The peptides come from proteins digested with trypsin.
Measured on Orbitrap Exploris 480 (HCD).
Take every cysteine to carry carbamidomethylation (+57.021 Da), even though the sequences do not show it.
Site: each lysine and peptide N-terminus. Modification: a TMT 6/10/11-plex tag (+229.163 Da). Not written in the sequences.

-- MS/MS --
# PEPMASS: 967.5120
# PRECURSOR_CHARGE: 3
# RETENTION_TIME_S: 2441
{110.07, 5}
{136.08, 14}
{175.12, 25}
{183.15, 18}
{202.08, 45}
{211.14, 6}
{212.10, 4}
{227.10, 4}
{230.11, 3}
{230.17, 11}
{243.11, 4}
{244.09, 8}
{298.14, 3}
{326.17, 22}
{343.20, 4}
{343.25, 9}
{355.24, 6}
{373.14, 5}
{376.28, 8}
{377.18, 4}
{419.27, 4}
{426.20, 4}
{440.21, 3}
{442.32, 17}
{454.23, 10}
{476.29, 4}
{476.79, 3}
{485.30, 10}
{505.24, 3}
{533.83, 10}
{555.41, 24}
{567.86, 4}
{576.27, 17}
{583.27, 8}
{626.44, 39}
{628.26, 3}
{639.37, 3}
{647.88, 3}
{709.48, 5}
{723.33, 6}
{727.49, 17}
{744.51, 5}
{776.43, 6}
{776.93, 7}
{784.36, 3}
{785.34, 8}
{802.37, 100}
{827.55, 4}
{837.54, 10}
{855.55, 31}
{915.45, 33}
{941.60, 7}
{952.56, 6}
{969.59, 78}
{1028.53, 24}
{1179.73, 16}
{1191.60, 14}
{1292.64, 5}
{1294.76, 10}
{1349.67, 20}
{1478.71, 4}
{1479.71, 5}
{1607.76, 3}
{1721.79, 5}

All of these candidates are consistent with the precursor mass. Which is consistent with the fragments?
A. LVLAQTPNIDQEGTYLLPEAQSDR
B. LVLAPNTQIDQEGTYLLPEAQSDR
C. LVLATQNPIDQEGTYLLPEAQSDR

Candidate C: LVLATQNPIDQEGTYLLPEAQSDR. Ion matches (b and y): 19 for A, 19 for B and 21 for C.

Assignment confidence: 99%
Fragment ions:
Y immonium	136.08
y1	175.12
int PI-28	183.15
int PI	211.14
int NP	212.10
int PE	227.10
int TQ	230.11
whole tag	230.17
int QN	243.11
int DQ	244.09
int PEA	298.14
int PID	326.17
b1	343.25
int DQE	373.14
y3	377.18
int PEAQ	426.20
int NPID	440.21
b2	442.32
int PIDQ	454.23
y4	505.24
b3	555.41
y5	576.27
int PIDQE	583.27
b4	626.44
int PEAQSD	628.26
b5-18	709.48
b5	727.49
y7-18	784.36
y7-17	785.34
y7	802.37
a6	827.55
b6-18	837.54
b6	855.55
y8	915.45
a7	941.60
b7-17	952.56
b7	969.59
y9	1028.53
b9	1179.73
y10	1191.60
y11	1292.64
b10	1294.76
y12	1349.67
y13	1478.71
y13 13C	1479.71
y15	1721.79